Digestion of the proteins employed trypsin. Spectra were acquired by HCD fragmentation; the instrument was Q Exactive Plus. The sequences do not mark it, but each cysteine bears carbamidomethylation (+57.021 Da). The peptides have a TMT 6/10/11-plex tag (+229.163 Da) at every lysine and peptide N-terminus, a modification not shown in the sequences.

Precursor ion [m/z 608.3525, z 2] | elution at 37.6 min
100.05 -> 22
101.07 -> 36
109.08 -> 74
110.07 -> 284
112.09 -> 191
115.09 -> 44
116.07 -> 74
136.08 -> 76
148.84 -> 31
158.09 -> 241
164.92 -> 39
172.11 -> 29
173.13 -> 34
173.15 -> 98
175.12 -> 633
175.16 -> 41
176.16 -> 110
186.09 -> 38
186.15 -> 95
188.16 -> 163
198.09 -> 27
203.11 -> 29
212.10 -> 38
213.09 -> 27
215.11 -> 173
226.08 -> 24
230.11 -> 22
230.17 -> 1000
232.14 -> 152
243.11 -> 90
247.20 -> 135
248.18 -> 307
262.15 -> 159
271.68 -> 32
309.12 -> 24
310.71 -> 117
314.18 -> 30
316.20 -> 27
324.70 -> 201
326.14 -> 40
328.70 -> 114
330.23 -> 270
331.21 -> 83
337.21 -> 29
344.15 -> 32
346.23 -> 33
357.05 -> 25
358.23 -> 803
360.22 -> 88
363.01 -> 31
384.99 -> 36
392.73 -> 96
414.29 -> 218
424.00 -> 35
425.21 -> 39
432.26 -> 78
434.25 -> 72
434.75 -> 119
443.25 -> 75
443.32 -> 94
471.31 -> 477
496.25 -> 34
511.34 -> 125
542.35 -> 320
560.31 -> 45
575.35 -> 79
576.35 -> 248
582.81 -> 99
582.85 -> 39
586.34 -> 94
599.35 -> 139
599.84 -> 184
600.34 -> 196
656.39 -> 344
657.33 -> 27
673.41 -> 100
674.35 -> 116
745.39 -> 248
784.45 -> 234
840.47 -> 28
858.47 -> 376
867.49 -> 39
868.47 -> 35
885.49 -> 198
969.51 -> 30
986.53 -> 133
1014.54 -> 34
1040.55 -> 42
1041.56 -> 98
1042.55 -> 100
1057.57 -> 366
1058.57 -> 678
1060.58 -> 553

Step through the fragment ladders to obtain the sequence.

For precursor m/z 608.3525 and charge 2+: neutral mass 1214.690 Da.

From a start of water plus a proton (19.018), the y ions read from the C-terminal end:
y1 175.12: +156.10 = R
y2 232.14: +57.02 = G
y3 331.21: +99.07 = V
y4 432.26: +101.05 = T
y5 560.31: +128.05 = Q
y6 674.35: +114.04 = N
y7 745.39: +71.04 = A
y8 858.47: +113.08 = L/I
Last y ion to MH+: 357.23 = Q with the terminal +229.16

b-ion series, N-terminus onward, starting at 1.007 (a proton):
b1 358.23: +357.22 = Q with the terminal +229.16
b2 471.31: +113.08 = L/I
b3 542.35: +71.04 = A
b4 656.39: +114.04 = N
b5 784.45: +128.06 = Q
b6 885.49: +101.04 = T
Whole peptide (MH+, less water) minus the last b ion: 312.20 = perhaps R + R

So the match is QLANQTVGR, and its mass works out to 1214.693 Da. Note that the steps do not separate L from I.

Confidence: 0.99
What each peak is:
  101.07 imm(Q)
  112.09 imm(R-NH3)
  158.09 y1-NH3
  175.12 y1
  186.09 AN internal
  212.10 QT-H2O internal
  215.11 y2-NH3
  230.11 QT internal
  230.17 intact tag
  232.14 y2
  243.11 NQ internal
  314.18 y3-NH3
  326.14 NQT-H2O internal
  330.23 a1
  331.21 y3
  344.15 NQT internal
  358.23 b1
  432.26 y4
  443.32 a2
  471.31 b2
  542.35 b3
  560.31 y5
  599.35 parent-H2O^2
  599.84 parent-NH3^2
  600.34 parent-NH3^2+i
  656.39 b4
  657.33 y6-NH3
  674.35 y6
  745.39 y7
  784.45 b5
  858.47 y8
  867.49 b6-H2O
  868.47 b6-NH3
  885.49 b6